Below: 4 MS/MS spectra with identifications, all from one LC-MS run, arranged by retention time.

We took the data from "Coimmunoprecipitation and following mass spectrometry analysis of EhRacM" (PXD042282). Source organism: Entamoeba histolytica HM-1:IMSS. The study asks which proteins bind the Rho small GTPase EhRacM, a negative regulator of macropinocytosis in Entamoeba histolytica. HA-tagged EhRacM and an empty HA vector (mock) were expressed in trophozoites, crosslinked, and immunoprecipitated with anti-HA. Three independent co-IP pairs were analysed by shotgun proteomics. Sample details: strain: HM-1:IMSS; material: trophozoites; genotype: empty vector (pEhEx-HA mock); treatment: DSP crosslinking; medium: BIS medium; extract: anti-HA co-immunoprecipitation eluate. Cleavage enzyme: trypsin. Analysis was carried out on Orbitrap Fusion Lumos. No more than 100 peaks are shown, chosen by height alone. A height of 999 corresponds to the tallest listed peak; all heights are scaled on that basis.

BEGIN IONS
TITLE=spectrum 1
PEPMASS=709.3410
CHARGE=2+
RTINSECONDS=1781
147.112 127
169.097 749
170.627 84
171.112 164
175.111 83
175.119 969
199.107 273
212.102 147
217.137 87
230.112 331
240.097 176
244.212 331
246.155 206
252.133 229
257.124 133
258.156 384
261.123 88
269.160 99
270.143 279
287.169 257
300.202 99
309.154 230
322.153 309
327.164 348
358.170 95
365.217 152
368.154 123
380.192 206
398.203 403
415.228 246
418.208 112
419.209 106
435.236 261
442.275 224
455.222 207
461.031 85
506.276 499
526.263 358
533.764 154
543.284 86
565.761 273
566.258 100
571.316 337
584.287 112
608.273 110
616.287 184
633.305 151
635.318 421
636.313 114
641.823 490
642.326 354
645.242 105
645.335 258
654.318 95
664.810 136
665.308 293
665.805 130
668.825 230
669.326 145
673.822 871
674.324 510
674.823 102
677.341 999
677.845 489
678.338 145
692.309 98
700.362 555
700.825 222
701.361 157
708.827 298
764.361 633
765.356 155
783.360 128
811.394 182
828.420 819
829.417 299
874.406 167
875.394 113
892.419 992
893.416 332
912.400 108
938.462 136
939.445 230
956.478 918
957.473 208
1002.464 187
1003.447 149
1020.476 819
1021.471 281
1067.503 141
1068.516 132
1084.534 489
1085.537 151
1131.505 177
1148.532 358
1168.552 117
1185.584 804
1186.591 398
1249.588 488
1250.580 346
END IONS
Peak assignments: y1 +R (175.119) | y2 +M[Oxidation] (322.153) | y3 +I (435.236) | y4 +A (506.276) | y5 +E (635.318) | y6 +E (764.361) | y7 +Q (892.419) | y8 +Q (1020.476) | y9 +Q (1148.532) | y10 +T (1249.588) | y11++ +P (673.822) | b2 +AP (169.097) | b3 +T (270.143) | b4 +Q (398.203) | b5 +Q (526.263) | b6 +Q (654.318) | b7 +E (783.360) | b8 +E (912.400) | y2-CH4SO (258.156) | y3-NH3 (418.208) | y4-CH4SO (442.275) | y5-CH4SO (571.316) | y6-CH4SO (700.362) | y7-CH4SO (828.420) | y7-H2O (874.406) | y7-NH3 (875.394) | y8-CH4SO (956.478) | y8-H2O (1002.464) | y8-NH3 (1003.447) | y9-CH4SO (1084.534) | y9-NH3 (1131.505) | y9-H2O++ (565.761) | y10-CH4SO (1185.584) | y10-H2O++ (616.287) | y11-CH4SO++ (641.823) | y11-H2O++ (664.810) | y11-NH3++ (665.308) | b3-H2O (252.133) | b4-H2O (380.192) | b6-H2O (636.313) | precursor-CH4SO++ (677.341) | precursor-NH3++ (700.825) | PT-CO internal (171.112) | PT internal (199.107) | TQ-H2O internal (212.102) | TQ internal (230.112) | QQ internal (257.124) | PTQ-H2O internal (309.154) | PTQ internal (327.164) | TQQ internal (358.170) | PTQQ internal (455.222) | y9-H2O++ isotope (566.258) | y11-CH4SO++ isotope (642.326) | y11-NH3++ isotope (665.805) | y11++ isotope (674.324) | y11++ 2nd isotope (674.823) | precursor-CH4SO++ isotope (677.845) | y6-CH4SO isotope (701.361) | y7-CH4SO isotope (829.417) | y7 isotope (893.416) | y8 isotope (1021.471) | y9-CH4SO isotope (1085.537) | y10-CH4SO isotope (1186.591)
Candidate sequences:
#1 APTQQQEEAIM[Oxidation]R | firm, 99%
Cleavages seen: 11 of 11
Observed mass: 1416.667 Da

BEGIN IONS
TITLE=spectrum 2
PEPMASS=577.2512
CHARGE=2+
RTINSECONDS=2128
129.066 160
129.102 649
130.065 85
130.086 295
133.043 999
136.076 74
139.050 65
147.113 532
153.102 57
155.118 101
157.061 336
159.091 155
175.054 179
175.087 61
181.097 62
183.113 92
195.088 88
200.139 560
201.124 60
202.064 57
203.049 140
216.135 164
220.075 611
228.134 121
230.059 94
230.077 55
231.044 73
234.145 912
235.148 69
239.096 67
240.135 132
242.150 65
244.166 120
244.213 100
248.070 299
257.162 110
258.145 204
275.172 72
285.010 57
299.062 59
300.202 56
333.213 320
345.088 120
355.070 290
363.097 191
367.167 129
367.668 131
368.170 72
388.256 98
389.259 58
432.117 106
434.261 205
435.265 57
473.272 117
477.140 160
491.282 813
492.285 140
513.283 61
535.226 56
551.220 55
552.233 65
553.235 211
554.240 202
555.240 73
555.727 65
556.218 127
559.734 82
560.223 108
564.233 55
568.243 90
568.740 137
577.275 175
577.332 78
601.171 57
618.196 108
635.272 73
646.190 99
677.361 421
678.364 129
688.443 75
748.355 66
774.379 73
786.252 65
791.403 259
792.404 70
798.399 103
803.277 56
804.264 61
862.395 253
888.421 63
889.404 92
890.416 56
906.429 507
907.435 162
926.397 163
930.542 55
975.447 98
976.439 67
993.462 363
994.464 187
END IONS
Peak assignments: y1 +K (147.113) | y2 +S (234.145) | y3 +V (333.213) | y4 +T (434.261) | y5 +G (491.282) | y6 +W (677.361) | y7 +N (791.403) | y8 +D (906.429) | y9 +S (993.462) | b2 +C[Carbamidomethyl]S (248.070) | b3 +D (363.097) | b4 +N (477.140) | y1-H2O (129.102) | y1-NH3 (130.086) | y2-H2O (216.135) | y5-H2O (473.272) | y7-NH3 (774.379) | y8-H2O (888.421) | y8-NH3 (889.404) | y9-H2O (975.447) | y9-NH3 (976.439) | b2-H2O (230.059) | b3-H2O (345.088) | b5-NH3 (646.190) | b7-H2O (803.277) | b7-NH3 (804.264) | a1 (133.043) | a2 (220.075) | precursor-H2O++ (568.243) | precursor-NH3++ (568.740) | TV-H2O internal (183.113) | TV internal (201.124) | DN internal (230.077) | GTV-H2O internal (240.135) | GTV internal (258.145) | immonium W (159.091) | y2 isotope (235.148) | y4 isotope (435.265) | y5 isotope (492.285) | y6 isotope (678.364) | y7 isotope (792.404) | y8 isotope (907.435) | y9 isotope (994.464)
Candidate sequences:
#1 C[Carbamidomethyl]SDNWGTVSK | firm, 99%
Cleavages seen: 9 of 9
Observed mass: 1152.488 Da

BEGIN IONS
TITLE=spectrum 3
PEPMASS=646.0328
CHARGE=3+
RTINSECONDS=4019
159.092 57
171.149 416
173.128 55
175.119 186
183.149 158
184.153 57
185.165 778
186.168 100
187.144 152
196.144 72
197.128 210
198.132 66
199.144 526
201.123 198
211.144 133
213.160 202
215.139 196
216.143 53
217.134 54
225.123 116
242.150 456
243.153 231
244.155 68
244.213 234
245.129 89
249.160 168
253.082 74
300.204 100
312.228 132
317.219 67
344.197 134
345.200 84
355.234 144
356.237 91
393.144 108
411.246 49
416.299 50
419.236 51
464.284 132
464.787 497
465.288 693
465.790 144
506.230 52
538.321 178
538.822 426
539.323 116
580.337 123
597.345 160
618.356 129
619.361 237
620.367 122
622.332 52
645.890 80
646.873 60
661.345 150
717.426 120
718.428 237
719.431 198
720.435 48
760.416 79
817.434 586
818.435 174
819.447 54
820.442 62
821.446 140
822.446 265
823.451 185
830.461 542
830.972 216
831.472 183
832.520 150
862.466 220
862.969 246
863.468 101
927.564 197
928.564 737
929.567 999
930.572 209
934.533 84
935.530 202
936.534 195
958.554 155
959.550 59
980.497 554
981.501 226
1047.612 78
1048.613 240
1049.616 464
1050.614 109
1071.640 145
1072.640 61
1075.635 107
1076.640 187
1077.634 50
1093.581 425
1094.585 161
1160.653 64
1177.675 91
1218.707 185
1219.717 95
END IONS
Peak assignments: y3 +GIK (317.219) | y8 (830.461) | y9 +K (958.554) | y10 +L (1071.640) | y11 +F (1218.707) | y16++ (862.466) | b2 +VI (213.160) | a2 (185.165) | a2 isotope (186.168) | y16++ isotope (862.969) | y16++ 2nd isotope (863.468) | y9 isotope (959.550) | y10 isotope (1072.640) | y11 isotope (1219.717)
Candidate sequences:
#1 VISSM[Oxidation]ALFLKPSLSEGIK | good, 90%
Cleavages seen: 6 of 17
Observed mass: 1935.077 Da
Likely interfering peptide: LTFPLVSDIKR [z=2] - y1 (175.119) | b2 (215.139) | y3 (416.299) | y5 (618.356) | y6 (717.426) | y8 (927.564)

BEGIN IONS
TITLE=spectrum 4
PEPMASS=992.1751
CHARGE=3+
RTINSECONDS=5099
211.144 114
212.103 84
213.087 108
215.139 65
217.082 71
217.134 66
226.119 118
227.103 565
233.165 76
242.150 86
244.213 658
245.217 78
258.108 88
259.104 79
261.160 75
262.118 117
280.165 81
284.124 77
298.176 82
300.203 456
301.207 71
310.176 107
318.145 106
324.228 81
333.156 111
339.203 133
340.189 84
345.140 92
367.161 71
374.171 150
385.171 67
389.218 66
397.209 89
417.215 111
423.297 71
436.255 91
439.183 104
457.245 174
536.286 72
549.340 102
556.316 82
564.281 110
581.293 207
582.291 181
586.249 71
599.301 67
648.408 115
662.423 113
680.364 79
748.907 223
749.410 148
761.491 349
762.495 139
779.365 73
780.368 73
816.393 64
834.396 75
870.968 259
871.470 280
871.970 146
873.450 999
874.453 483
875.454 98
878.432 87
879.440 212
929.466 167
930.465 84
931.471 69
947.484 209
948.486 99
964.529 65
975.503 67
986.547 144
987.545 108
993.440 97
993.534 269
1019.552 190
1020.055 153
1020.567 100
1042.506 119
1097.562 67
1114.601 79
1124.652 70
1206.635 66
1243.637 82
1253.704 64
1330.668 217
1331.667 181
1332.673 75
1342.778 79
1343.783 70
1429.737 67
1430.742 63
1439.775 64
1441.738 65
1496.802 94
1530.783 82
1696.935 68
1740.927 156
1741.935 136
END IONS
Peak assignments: y2 +YK (310.176) | y3 +F (457.245) | y4 +V (556.316) | y7 +PGY (873.450) | y9 +QI (1114.601) | y10 +E (1243.637) | y11 +S (1330.668) | y12 +V (1429.737) | y13 +T (1530.783) | b2 +LF (261.160) | b8 (834.396) | b9 +I (947.484) | y9-NH3 (1097.562) | b8-H2O (816.393) | b9-H2O (929.466) | a2 (233.165) | PEG internal (284.124) | PGY internal (318.145) | QIP internal (339.203) | IPE internal (340.189) | SEQ internal (345.140) | PEGT internal (385.171) | GIPE internal (397.209) | PGYV internal (417.215) | PGYVF internal (564.281) | PEGTLT internal (599.301) | y7 isotope (874.453) | y7 2nd isotope (875.454) | b9-H2O isotope (930.465) | b9-H2O 2nd isotope (931.471) | b9 isotope (948.486) | y11 isotope (1331.667) | y11 2nd isotope (1332.673) | y12 isotope (1430.742)
Candidate sequences:
#1 LFNSVESGIPEGTLTVSEQIPGYVFYK | firm, 99%
Cleavages seen: 12 of 26
Observed mass: 2973.503 Da